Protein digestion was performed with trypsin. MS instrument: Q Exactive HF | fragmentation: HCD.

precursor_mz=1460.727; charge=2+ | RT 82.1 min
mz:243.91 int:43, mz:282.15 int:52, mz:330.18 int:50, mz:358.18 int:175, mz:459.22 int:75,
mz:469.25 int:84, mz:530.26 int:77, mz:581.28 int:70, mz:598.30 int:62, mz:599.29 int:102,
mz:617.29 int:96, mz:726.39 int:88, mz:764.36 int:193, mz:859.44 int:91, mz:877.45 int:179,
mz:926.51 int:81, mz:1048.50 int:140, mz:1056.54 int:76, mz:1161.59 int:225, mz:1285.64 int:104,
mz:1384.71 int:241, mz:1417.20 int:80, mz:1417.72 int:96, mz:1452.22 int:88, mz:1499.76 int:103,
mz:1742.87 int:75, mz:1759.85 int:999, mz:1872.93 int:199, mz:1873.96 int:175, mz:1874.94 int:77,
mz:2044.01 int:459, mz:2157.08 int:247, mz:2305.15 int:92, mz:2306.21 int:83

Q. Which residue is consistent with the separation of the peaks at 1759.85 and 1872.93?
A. The observed gap, 113.08, agrees with the residue mass of leucine or isoleucine (L/I), 113.08.

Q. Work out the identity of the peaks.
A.
  469.25 y3 +FFR
  598.30 y4 +E
  726.39 y5 +K
  926.51 y7 +SI
  1285.64 y10 +TEE
  1384.71 y11 +V
  1499.76 y12 +D
  1759.85 y14 +PY
  1872.93 y15 +L
  2044.01 y17 +GN
  2157.08 y18 +L
  1417.20 y24(2+)
  282.15 b3 +SPP
  617.29 b6 +YTA
  764.36 b7 +F
  877.45 b8 +L
  1048.50 b10 +GN
  1161.59 b11 +L
  581.28 y4-NH3
  599.29 b6-H2O
  859.44 b8-H2O
  2305.15 b21-H2O
  1452.22 parent-NH3(2+)
  358.18 PPY internal
  459.22 PPYT internal
  530.26 PPYTA internal

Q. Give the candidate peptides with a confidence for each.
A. SPPYTAFLGNLPYDVTEESIKEFFR
Posterior probability: 99%

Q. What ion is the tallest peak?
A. m/z 1759.85 = y14; the last 14 residues (PYDVTEESIKEFFR), charge 1+.

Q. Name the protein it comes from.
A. Eukaryotic translation initiation factor 4B (EIF4B, P23588), residues 93 to 117.

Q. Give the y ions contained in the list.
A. y3, y4, y5, y7, y10, y11, y12, y14, y15, y17, y18 and y24.